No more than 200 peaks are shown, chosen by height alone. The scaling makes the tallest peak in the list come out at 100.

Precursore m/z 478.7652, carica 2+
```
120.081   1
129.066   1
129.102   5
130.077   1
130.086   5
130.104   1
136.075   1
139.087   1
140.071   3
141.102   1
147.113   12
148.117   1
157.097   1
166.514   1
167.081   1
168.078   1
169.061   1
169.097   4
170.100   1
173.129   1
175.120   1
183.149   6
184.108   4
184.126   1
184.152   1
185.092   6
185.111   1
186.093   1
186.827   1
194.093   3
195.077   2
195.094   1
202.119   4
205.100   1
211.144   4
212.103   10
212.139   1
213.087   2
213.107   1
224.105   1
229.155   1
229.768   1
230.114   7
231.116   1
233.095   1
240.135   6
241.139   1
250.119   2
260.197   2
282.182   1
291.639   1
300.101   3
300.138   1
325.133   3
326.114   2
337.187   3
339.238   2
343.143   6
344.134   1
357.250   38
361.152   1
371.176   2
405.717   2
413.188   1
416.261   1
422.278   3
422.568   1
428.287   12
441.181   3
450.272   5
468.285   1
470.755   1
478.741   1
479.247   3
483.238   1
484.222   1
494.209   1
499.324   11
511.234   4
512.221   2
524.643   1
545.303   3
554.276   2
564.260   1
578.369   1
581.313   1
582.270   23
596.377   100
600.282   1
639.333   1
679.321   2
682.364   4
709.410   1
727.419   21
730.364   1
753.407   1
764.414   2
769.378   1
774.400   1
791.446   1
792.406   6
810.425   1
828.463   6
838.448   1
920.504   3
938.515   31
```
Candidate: QTMPAAPIK
Estimated confidence: almost certain, 99%
PTMs: none | Formula: C42H73N11O12S | Monoisotopic mass: 955.5161 Da | Precursor mass error: -0.3 ppm | Intensity explained: 75%
Peak labels: 596.377 [y6], 357.250 [y3], 582.270 [b6-H2O], 727.419 [y7], 147.113 [y1], 428.287 [y4], 499.324 [y5], 212.103 [b2-H2O], 230.114 [b2], 240.135 [internal PAA], 343.143 [b3-H2O], 828.463 [y8], 183.149 [internal PI-CO], 792.406 [b8-H2O], 130.086 [y1-NH3], 450.272 [internal PAAPI], 129.102 [y1-H2O], 202.119 [a2], 211.144 [internal PI], 511.234 [b5-H2O], 169.097 [internal PA], 337.187 [internal PAAP], 441.181 [b4-NH3], 260.197 [y2], 213.087 [b2-NH3], 679.321 [b7-H2O], 512.221 [b5-NH3], 371.176 [internal MPAA], 339.238 [y3-H2O], 205.100 [internal TM-CO], 141.102 [internal PA-CO], 300.138 [internal MPA], 361.152 [b3], 282.182 [internal API], 810.425 [b8], 600.282 [b6], 148.117 [y1 isotope], 213.107 [b2-H2O isotope], 241.139 [internal PAA isotope], 231.116 [b2 isotope], 184.152 [internal PI-CO isotope], 233.095 [internal TM], 170.100 [internal PA isotope]

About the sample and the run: Organisms in this study: Spodoptera frugiperda and Trichoplusia ni. Recorded for this sample: strain: High Five; material: cells; extract: tryptic peptides, high pH reversed-phase prefractionated; method: MaxQuant Andromeda peak list, HCD FTMS. Digested with trypsin. These are deconvoluted peaks, so an ion of higher charge, the precursor included, can appear at its 1+ m/z.